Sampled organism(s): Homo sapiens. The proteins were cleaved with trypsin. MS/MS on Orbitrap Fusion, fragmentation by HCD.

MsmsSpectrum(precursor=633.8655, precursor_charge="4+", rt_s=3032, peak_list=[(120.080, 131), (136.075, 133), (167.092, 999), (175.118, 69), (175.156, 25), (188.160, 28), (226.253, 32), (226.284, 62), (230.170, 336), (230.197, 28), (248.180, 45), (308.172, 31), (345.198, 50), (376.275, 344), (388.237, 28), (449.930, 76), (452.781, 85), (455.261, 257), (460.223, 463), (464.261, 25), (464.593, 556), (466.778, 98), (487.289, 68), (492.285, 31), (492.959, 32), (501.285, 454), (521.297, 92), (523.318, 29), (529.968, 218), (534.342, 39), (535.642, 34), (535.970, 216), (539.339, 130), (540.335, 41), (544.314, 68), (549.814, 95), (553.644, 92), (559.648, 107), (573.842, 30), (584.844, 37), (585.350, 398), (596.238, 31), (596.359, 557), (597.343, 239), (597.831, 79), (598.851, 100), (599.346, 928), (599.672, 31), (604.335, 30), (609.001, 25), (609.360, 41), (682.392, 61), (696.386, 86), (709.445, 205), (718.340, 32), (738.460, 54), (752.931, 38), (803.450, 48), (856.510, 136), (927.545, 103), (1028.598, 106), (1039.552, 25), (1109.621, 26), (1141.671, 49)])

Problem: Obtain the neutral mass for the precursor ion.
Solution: Applying (m/z − 1.00728) × 4 yields 2531.433 Da.

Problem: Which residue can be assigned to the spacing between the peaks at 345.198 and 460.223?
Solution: Observed 115.025, residue mass 115.027, matched to aspartate (D).

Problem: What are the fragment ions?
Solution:
ion	m/z
y(1)	376.275
y(2)	539.339
y(3)	596.359
y(4)	709.445
y(5)	856.510
y(6)	927.545
y(7)	1028.598
y(8)	1141.671
b(1)	345.198
b(2)	460.223
b(5)^2	501.285
b(6)^2	549.814
b(7)^2	599.346
b(8)^2	696.386
b(8)^3	464.593
b(9)^2	752.931
b(10)^2	803.450
b(10)^3	535.970
b(11)^3	559.648
b(5)-H2O^2	492.285
H(cam)L internal	308.172
imm. F	120.080
imm. Y	136.075
whole tag	230.170

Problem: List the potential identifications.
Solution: (tmt)-DDPSK(tmt)PVH(cam)LTAFLGYK(tmt) (confidence 90%)

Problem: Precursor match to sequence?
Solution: Theoretical m/z = 633.8662, thus error = -1.1 ppm.